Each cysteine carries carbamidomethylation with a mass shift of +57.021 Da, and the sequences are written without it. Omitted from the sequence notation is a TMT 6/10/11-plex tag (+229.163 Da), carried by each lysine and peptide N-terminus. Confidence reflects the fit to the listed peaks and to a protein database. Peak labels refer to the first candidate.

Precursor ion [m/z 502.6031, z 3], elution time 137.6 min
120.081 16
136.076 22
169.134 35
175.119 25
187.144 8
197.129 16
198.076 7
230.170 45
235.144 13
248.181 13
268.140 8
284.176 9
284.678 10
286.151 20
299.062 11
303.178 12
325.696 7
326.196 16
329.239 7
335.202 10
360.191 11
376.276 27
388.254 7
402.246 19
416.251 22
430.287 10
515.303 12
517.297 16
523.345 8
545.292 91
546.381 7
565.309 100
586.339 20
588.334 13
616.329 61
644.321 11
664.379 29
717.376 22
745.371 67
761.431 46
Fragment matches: 565.309 is y4; 545.292 is b2; 745.371 is b4; 616.329 is b3; 761.431 is y6; 230.170 is cleaved tag; 169.134 is internal PV-CO; 664.379 is y5; 175.119 is y1; 717.376 is a4; 416.251 is b1; 136.076 is imm(Y); 286.151 is y2-NH3; 402.246 is y3; 517.297 is a2; 197.129 is internal PV; 588.334 is a3; 303.178 is y2; 360.191 is internal PVY; 388.254 is a1
Best match: WEAEPVYVQR
Certainty: almost certain, 99%
Elemental formula: C67[13C]4H105N16[15N]O19
Calculated mass: 1504.7877 Da
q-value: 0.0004
Protein: Zinc-alpha-2-glycoprotein (AZGP1, P25311)
Location: 168-177
Species: Homo sapiens
Neutral mass: 1504.787 Da

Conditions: The sample under study is from Homo sapiens. Sample details: material: lung tissue; clinical group: never-smoker lung adenocarcinoma without EGFR or ALK alteration; extract: tryptic peptides, high-pH reversed-phase fraction, global proteome; fraction: 8. Protein digestion was performed with trypsin. Instrument: Q Exactive, HCD.